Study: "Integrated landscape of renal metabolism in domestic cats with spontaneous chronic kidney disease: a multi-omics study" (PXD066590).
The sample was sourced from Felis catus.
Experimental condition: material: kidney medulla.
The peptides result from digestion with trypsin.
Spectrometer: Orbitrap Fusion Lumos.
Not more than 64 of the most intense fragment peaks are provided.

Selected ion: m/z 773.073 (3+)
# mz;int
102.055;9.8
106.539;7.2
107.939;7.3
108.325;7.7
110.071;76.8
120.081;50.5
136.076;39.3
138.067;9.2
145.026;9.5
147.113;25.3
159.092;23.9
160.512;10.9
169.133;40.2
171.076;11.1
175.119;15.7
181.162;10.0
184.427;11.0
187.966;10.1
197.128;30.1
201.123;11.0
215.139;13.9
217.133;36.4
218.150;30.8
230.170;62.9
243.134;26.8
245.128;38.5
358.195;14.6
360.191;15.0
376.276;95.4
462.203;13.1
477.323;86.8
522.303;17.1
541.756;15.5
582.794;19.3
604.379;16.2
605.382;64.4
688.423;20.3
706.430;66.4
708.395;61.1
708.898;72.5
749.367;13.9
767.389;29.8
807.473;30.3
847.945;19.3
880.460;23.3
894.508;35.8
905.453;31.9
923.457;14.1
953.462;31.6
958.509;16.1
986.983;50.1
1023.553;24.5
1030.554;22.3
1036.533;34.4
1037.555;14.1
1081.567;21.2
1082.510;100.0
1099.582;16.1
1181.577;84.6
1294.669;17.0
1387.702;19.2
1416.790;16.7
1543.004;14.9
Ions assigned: 376.276 y1 +K(+229.16); 477.323 y2 +T; 605.382 y3 +Q; 706.430 y4 +T; 807.473 y5 +T; 894.508 y6 +S; 1023.553 y7 +E; 215.139 b2 +LT; 522.303 b5 +GLH; 767.389 b7 +NM; 953.462 b8 +W; 1082.510 b9 +E; 541.756 b9^2; 1181.577 b10 +V; 1294.669 b11 +L; 688.423 y4-H2O; 197.128 b2-H2O; 243.134 internal LE; 102.055 E immonium; 110.071 H immonium; 159.092 W immonium; 230.170 intact tag
Putative peptide: LTGLHNMWEVLESTTQTK(+229.16) (99%)
PTMs: a TMT 6/10/11-plex tag on K18; Explained intensity: 51%; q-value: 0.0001; Source protein: Spectrin beta chain (SPTBN1, A0ABI7VQT8); Position in protein: 1355-1372